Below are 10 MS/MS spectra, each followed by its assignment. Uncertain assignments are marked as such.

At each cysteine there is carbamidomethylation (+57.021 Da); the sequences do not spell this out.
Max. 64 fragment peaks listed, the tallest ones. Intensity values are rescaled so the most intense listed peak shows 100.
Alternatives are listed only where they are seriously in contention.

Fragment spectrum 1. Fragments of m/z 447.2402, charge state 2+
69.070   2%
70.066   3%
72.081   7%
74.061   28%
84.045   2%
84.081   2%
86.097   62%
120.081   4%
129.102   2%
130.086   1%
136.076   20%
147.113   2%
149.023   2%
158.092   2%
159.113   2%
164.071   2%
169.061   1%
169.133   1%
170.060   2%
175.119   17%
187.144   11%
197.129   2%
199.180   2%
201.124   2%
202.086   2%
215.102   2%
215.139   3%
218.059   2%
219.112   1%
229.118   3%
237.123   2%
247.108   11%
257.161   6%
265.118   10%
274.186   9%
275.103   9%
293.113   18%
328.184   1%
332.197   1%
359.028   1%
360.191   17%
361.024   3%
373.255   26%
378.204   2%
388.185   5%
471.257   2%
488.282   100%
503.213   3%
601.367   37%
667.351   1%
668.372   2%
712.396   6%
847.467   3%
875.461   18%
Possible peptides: {"YT[Formyl]IDVVR": "75%", "[Formyl]-YTIDVVR": "10%"}
Fragment ions (top candidate): 72.081 [Imm-V], 86.097 [Imm-L/I], 136.076 [Imm-Y], 158.092 [y1-17], 175.119 [y1], 201.124 [ID-28 internal], 215.102 [DV internal], 229.118 [ID internal], 257.161 [y2-17], 265.118 [a2], 274.186 [y2], 275.103 [b2-18], 293.113 [b2], 328.184 [IDV internal], 373.255 [y3], 378.204 [a3], 388.185 [b3-18], 471.257 [y4-17], 488.282 [y4], 503.213 [b4-18], 601.367 [y5], 712.396 [y6-18]

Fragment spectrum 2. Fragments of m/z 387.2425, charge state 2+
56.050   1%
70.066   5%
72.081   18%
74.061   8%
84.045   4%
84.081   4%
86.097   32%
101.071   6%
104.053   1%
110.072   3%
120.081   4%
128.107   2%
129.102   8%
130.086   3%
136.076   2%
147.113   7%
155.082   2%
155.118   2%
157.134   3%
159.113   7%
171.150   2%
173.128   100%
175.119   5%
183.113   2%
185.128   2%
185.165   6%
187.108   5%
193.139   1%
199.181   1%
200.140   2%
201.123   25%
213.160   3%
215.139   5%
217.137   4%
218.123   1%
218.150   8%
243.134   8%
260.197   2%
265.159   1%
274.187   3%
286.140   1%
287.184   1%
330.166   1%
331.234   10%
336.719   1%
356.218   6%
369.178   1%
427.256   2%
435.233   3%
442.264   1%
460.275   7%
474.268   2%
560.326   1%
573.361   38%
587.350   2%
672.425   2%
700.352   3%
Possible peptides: not identified

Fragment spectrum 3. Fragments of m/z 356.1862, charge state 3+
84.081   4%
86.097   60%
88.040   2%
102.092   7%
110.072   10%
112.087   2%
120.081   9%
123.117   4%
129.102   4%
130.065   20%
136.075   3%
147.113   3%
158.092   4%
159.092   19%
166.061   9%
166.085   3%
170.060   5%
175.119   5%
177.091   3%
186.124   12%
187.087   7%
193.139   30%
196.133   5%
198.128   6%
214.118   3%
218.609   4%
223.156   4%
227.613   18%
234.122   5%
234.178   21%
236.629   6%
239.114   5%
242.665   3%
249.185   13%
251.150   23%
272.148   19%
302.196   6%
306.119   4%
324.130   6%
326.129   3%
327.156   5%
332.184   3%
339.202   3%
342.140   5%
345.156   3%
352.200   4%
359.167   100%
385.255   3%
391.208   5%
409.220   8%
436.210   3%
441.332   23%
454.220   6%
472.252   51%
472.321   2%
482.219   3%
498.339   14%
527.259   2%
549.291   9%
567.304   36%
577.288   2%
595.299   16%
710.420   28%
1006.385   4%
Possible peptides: {"IHTGWLD[Dehydrated]SR": "85%", "IHTGWLDS[Dehydrated]R": "5%"}
Explained intensity: 51%; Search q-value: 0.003; Residues whose order the peaks leave open: I1-H2, D7-S8
Fragment ions (top candidate): 86.097 [Imm-L/I], 110.072 [Imm-H], 112.087 [Imm-R-17], 158.092 [y1-17], 159.092 [Imm-W], 175.119 [y1], 223.156 [a2], 236.629 [y4(2+)], 239.114 [HT internal], 251.150 [b2], 342.140 [y3-17], 345.156 [TGW internal], 352.200 [b3], 359.167 [y3], 391.208 [b4-18], 409.220 [b4], 472.252 [y4], 567.304 [a5], 577.288 [b5-18], 595.299 [b5]

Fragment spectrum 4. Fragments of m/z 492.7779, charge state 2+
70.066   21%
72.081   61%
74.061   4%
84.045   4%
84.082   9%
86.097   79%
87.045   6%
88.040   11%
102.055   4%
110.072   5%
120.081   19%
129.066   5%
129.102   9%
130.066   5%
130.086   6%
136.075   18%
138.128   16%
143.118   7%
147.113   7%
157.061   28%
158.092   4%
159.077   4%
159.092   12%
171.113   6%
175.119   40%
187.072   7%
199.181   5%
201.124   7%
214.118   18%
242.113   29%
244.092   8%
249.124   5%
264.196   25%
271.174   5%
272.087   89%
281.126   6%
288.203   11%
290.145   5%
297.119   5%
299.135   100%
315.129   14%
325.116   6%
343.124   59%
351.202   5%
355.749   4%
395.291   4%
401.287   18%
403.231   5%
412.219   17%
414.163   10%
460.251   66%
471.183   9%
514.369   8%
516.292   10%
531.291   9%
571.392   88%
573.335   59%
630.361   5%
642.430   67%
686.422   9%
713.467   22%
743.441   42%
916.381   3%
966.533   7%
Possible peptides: {"[Formyl]-GADAAGLLLR": "90%"}
Explained intensity: 48%; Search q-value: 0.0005; Residues whose order the peaks leave open: G1-A2
Fragment ions: 86.097 [Imm-L/I], 88.040 [Imm-D], 129.066 [a2], 143.118 [GL-28 internal], 157.061 [b2], 158.092 [y1-17], 159.077 [AD-28 internal], 171.113 [GL internal], 175.119 [y1], 187.072 [AD internal], 244.092 [a3], 271.174 [y2-17], 272.087 [b3], 288.203 [y2], 315.129 [a4], 325.116 [b4-18], 343.124 [b4], 401.287 [y3], 414.163 [b5], 471.183 [b6], 514.369 [y4], 571.392 [y5], 642.430 [y6], 713.467 [y7]

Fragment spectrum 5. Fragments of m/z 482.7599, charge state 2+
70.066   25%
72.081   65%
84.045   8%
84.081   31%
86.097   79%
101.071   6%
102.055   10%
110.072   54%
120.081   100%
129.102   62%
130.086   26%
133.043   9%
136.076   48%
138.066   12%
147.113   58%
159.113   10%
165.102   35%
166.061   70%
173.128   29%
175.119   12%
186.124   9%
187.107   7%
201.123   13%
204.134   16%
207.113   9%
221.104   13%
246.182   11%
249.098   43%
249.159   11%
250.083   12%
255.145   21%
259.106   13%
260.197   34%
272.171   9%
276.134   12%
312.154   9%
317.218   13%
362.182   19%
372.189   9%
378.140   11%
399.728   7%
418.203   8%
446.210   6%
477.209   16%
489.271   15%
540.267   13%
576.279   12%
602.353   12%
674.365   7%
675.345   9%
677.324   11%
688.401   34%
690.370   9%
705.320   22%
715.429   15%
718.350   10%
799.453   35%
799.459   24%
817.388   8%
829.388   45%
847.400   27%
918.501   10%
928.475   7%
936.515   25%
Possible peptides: {"[Formyl]-HPDVVEIK": "85%", "something else": "15%"}
Explained intensity: 46%; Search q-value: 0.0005; Residues whose order the peaks leave open: P2-D3
Fragment ions: 70.066 [Imm-P], 72.081 [Imm-V], 84.045 [Imm-E-18], 84.081 [Imm-K-17], 86.097 [Imm-L/I], 102.055 [Imm-E], 110.072 [Imm-H], 129.102 [y1-18], 130.086 [y1-17], 138.066 [a1], 147.113 [y1], 166.061 [b1], 260.197 [y2], 312.154 [PDV internal], 378.140 [b3], 477.209 [b4], 540.267 [PDVVE internal], 576.279 [b5], 677.324 [a6], 705.320 [b6], 799.459 [y7]

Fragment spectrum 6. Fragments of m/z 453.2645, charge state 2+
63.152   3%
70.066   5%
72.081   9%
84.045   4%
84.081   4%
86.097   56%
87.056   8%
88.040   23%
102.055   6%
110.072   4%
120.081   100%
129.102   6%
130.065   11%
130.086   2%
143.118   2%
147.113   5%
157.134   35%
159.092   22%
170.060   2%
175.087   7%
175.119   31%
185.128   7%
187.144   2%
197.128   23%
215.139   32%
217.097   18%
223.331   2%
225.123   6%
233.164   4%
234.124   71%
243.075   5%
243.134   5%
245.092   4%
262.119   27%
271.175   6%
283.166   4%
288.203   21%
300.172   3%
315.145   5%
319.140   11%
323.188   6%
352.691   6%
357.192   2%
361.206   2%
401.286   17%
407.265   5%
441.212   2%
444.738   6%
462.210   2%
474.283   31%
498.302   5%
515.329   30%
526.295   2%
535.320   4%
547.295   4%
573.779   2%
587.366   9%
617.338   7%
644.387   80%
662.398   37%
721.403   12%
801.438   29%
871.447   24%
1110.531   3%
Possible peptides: {"ELFNLIR via the M+1 peak": "30%", "ELFNLLR via the M+1 peak": "30%", "EIFNILR via the M+1 peak": "30%"}
Fragment ions (top candidate): 84.045 [Imm-E-18], 86.097 [Imm-L/I], 87.056 [Imm-N], 102.055 [a1], 120.081 [Imm-F], 175.119 [y1], 215.139 [a2], 225.123 [b2-18], 243.134 [b2], 271.175 [y2-17], 288.203 [y2], 323.188 [y5-17(2+)], 401.286 [y3], 498.302 [y4-17], 515.329 [y4], 662.398 [y5]

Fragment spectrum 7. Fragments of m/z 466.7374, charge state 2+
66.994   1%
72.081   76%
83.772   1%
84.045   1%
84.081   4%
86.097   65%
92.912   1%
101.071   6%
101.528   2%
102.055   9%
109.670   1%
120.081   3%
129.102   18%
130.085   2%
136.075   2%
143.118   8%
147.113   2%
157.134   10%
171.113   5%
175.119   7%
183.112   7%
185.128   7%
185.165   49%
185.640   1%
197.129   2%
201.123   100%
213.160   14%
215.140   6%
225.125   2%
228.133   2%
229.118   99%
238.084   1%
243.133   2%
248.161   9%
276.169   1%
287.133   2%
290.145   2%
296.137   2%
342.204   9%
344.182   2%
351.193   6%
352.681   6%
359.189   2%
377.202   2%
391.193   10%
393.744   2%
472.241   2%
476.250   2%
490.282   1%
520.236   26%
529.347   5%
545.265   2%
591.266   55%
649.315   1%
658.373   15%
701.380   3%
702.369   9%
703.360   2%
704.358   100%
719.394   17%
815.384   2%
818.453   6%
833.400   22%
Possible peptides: {"VELAETS[Formyl]R": "85%", "VELAET[Formyl]SR": "5%"}
Explained intensity: 67%; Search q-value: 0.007; Residues whose order the peaks leave open: none
Fragment ions (top candidate): 72.081 [Imm-V], 84.045 [Imm-E-18], 86.097 [Imm-L/I], 102.055 [Imm-E], 157.134 [LA-28 internal], 175.119 [y1], 185.128 [LA internal], 201.123 [a2], 215.140 [EL-28 internal], 225.125 [EL-18 internal], 229.118 [b2], 243.133 [EL internal], 287.133 [y5-18(2+)], 290.145 [y2], 296.137 [y5(2+)], 342.204 [b3], 352.681 [y6(2+)], 391.193 [y3], 520.236 [y4], 704.358 [y6], 815.384 [y7-18], 833.400 [y7]

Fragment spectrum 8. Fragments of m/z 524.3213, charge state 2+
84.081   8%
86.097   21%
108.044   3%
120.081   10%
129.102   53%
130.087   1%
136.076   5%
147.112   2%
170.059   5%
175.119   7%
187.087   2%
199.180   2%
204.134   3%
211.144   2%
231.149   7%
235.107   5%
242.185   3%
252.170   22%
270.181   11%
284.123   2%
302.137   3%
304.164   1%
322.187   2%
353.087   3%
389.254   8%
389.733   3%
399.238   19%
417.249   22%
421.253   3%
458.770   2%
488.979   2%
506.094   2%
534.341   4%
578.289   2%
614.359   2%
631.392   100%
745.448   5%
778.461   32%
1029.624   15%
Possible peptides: {"[Formyl]-IKFPLVFR": "90%"}
Explained intensity: 69%; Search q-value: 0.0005; Residues whose order the peaks leave open: I1-K2
Fragment ions: 84.081 [Imm-K-17], 86.097 [Imm-L/I], 120.081 [Imm-F], 175.119 [y1], 211.144 [PL internal], 242.185 [a2], 252.170 [b2-18], 270.181 [b2], 322.187 [y2], 389.254 [a3], 389.733 [y6(2+)], 399.238 [b3-18], 417.249 [b3], 421.253 [y3], 534.341 [y4], 614.359 [y5-17], 631.392 [y5], 778.461 [y6]

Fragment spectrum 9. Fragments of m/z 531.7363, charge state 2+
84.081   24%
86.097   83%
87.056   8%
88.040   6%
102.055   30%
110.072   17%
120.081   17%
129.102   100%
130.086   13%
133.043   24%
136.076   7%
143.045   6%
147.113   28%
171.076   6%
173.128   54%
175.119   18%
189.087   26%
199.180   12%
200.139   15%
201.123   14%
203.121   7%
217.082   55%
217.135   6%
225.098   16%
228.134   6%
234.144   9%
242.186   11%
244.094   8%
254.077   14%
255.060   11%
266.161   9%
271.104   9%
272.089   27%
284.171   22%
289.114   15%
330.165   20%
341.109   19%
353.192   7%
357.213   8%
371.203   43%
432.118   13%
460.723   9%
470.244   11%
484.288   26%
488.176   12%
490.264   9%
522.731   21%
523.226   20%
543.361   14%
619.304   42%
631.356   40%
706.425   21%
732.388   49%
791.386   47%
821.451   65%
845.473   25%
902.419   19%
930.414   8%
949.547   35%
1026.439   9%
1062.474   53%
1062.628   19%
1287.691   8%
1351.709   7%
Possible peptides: {"[Formyl]-NECFLSHK": "85%", "something else": "15%"}
Explained intensity: 52%; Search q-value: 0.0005; Residues whose order the peaks leave open: none
Fragment ions: 84.081 [Imm-K-17], 86.097 [Imm-L/I], 87.056 [Imm-N], 102.055 [Imm-E], 110.072 [Imm-H], 120.081 [Imm-F], 129.102 [y1-18], 130.086 [y1-17], 133.043 [Imm-C(cam)], 143.045 [b1], 147.113 [y1], 244.094 [a2], 254.077 [b2-18], 255.060 [b2-17], 266.161 [y2-18], 272.089 [b2], 284.171 [y2], 353.192 [y3-18], 371.203 [y3], 432.118 [b3], 460.723 [y7(2+)], 484.288 [y4], 522.731 [precursor-18(2+)], 523.226 [precursor-17(2+)], 631.356 [y5], 791.386 [y6], 902.419 [y7-18], 1062.474 [precursor]

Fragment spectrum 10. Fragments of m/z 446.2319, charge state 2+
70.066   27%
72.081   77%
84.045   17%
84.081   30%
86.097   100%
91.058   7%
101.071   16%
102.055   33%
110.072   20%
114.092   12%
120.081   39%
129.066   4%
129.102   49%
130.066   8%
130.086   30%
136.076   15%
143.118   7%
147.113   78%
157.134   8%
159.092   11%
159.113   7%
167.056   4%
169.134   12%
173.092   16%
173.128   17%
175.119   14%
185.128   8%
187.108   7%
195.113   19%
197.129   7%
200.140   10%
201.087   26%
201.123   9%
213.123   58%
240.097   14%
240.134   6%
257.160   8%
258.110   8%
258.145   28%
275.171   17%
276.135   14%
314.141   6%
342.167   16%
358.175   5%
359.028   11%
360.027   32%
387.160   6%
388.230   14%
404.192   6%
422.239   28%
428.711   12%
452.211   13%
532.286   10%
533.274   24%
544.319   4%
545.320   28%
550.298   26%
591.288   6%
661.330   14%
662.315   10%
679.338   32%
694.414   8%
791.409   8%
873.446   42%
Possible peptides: {"[Formyl]-LAEQFQK": "85%", "something else": "15%"}
Explained intensity: 63%; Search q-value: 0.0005; Residues whose order the peaks leave open: L1-A2
Fragment ions: 84.045 [Imm-E-18], 84.081 [Imm-K-17], 86.097 [Imm-L/I], 101.071 [Imm-Q], 102.055 [Imm-E], 114.092 [a1], 120.081 [Imm-F], 129.102 [y1-18], 130.086 [y1-17], 147.113 [y1], 173.092 [AE-28 internal], 185.128 [a2], 195.113 [b2-18], 201.087 [AE internal], 213.123 [b2], 240.097 [EQ-18 internal], 257.160 [y2-18], 258.110 [EQ internal], 258.145 [y2-17], 275.171 [y2], 276.135 [QF internal], 342.167 [b3], 404.192 [QFQ internal], 422.239 [y3], 452.211 [b4-18], 532.286 [y4-18], 533.274 [y4-17], 550.298 [y4], 661.330 [y5-18], 662.315 [y5-17], 679.338 [y5]

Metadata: The biological material was derived from Arabidopsis thaliana. Protease for the digest: trypsin. Instrument | Q Exactive HF. Processing: isotope clusters collapsed and converted to charge 1; other peaks left as measured.